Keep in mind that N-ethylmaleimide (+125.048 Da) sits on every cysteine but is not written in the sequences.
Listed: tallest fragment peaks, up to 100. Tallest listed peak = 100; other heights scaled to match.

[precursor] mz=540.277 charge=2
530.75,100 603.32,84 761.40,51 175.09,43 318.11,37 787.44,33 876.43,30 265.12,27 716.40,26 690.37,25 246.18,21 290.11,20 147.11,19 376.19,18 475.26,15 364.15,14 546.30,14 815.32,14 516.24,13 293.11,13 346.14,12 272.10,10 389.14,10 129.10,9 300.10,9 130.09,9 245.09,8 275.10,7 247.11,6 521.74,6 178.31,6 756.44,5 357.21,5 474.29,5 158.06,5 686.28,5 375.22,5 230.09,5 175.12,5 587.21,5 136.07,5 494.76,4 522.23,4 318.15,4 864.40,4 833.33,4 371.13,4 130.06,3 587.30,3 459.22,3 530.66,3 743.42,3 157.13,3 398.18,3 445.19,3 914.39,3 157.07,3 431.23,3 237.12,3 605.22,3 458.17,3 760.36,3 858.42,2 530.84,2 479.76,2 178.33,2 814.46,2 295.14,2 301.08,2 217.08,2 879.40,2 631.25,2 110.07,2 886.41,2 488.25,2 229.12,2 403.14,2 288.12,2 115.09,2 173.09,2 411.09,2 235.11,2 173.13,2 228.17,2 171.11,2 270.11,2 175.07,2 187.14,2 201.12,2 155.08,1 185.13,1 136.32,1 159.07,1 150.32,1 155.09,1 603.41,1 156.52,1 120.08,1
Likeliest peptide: EYALGAVGSGR (prob. 99%)
Cleavages seen: 7 of 10; Observed mass: 1078.539 Da
Annotation: [(175.12, "y1+ +R"), (376.19, "y4+ +GSG"), (475.26, "y5+ +V"), (546.30, "y6+ +A"), (603.32, "y7+ +G"), (716.40, "y8+ +L"), (787.44, "y9+ +A"), (293.11, "b2+ +EY"), (364.15, "b3+ +A"), (275.10, "b2-H2O+"), (346.14, "b3-H2O+"), (459.22, "b4-H2O+"), (516.24, "b5-H2O+"), (265.12, "a2+"), (136.07, "Imm-Y")]

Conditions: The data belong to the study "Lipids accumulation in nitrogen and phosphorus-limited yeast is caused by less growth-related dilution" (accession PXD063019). Species listed for the study: Yarrowia lipolytica and Rhodotorula toruloides. Conditions of this sample: strain: IFO0880; material: cells; method: label-free data-dependent acquisition, Orbitrap Fusion Lumos. The enzyme used for digestion was trypsin. Fragmentation mode: HCD.